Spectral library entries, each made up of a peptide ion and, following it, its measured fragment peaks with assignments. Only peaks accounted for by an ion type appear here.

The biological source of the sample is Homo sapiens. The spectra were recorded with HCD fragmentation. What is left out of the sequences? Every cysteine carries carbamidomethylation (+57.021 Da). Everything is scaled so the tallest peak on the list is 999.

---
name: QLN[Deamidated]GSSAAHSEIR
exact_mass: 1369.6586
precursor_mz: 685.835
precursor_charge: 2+
mz_array: [175.119, 214.154, 224.139, 225.123, 242.148, 288.203, 340.150, 397.173, 417.251, 504.276, 507.748, 565.262, 641.337, 676.830, 677.325, 712.372, 783.412, 870.441, 957.479, 1014.499, 1066.436, 1129.524]
intensity_array: [121, 239, 40, 44, 37, 228, 48, 48, 34, 176, 68, 170, 261, 779, 999, 259, 193, 266, 101, 216, 44, 430]
ann: ["y(1)", "a(2)", "b(2)-18", "b(2)-17", "b(2)", "y(2)", "b(3)-17", "b(4)-17", "y(3)", "y(4)", "y(10)^2+", "y(11)^2+", "y(5)", "prec-18^2+", "prec-17^2+", "y(6)", "y(7)", "y(8)", "y(9)", "y(10)", "b(11)-17", "y(11)"]
How sure: 0.99